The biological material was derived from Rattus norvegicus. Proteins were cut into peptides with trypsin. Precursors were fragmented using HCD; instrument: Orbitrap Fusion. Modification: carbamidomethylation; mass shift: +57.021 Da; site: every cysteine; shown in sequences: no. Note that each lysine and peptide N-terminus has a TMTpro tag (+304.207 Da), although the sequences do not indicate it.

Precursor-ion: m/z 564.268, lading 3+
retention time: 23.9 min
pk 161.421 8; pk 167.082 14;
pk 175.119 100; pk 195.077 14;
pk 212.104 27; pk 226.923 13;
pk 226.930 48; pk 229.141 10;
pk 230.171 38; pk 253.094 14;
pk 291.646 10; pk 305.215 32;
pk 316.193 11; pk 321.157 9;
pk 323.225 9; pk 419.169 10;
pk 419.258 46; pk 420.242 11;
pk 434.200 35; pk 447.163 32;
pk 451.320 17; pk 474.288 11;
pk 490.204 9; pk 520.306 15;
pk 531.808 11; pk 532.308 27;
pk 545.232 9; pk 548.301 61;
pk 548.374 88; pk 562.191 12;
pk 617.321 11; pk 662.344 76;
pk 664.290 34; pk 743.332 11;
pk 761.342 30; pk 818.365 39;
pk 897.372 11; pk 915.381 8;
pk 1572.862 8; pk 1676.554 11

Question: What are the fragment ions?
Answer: 175.12: y_1 +R, 434.20: y_4 +GSD, 664.29: y_6 +TE, 761.34: y_7 +P, 818.37: y_8 +G, 419.26: b_1 +N, 548.30: b_2 +E, 662.34: b_3 +N, 545.23: y_5-H2O, 743.33: y_7-H2O, 915.38: y_9-NH3, 520.31: a_2, 212.10: int NP, 305.22: tag ion

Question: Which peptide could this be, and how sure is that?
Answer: NENPNGPTEGSDR 0.90